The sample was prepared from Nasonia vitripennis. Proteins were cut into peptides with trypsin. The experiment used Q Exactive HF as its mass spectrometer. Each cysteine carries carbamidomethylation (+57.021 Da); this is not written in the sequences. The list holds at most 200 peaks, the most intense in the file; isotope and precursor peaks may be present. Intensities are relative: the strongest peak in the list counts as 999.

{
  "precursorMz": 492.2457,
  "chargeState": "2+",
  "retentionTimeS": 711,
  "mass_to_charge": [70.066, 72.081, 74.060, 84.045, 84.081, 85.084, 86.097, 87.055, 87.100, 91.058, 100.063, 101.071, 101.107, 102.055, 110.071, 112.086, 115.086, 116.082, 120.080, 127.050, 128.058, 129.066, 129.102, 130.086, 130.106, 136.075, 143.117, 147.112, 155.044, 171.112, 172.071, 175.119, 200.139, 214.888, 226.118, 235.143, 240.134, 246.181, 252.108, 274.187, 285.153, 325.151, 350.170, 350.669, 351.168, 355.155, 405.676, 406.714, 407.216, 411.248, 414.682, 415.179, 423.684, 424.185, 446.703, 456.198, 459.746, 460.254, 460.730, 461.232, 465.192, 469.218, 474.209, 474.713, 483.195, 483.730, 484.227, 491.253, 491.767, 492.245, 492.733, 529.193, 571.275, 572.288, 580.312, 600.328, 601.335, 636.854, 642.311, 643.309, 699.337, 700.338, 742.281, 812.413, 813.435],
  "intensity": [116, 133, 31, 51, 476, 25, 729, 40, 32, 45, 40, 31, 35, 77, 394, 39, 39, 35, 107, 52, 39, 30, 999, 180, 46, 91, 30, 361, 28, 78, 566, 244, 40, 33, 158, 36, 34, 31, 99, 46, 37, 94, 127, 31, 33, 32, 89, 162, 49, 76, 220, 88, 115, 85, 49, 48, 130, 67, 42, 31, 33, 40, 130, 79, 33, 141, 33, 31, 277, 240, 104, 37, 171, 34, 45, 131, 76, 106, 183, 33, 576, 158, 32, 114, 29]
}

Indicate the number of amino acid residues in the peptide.
9 residues long.

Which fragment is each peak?
72.081: immonium V | 86.097: immonium L/I | 87.055: immonium N | 87.100: immonium L/I isotope | 101.071: GA-CO internal | 110.071: immonium H | 112.086: immonium R-NH3 | 129.066: GA internal | 143.117: LG-CO internal | 155.044: b2-NH3 | 171.112: LG internal | 172.071: b2 | 175.119: y1 | 274.187: y2 | 285.153: b3 | 325.151: b4-NH3 | 350.170: y6++ | 350.669: y6++ isotope | 406.714: y7++ | 407.216: y7++ isotope | 411.248: y3 | 483.730: p-NH3++ | 484.227: p-NH3++ isotope | 492.245: p++ | 571.275: y4 | 642.311: y5 | 643.309: y5 isotope | 699.337: y6 | 700.338: y6 isotope | 812.413: y7

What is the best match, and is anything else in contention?
GNLGACHVR, 0.99

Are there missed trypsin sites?
Zero missed sites.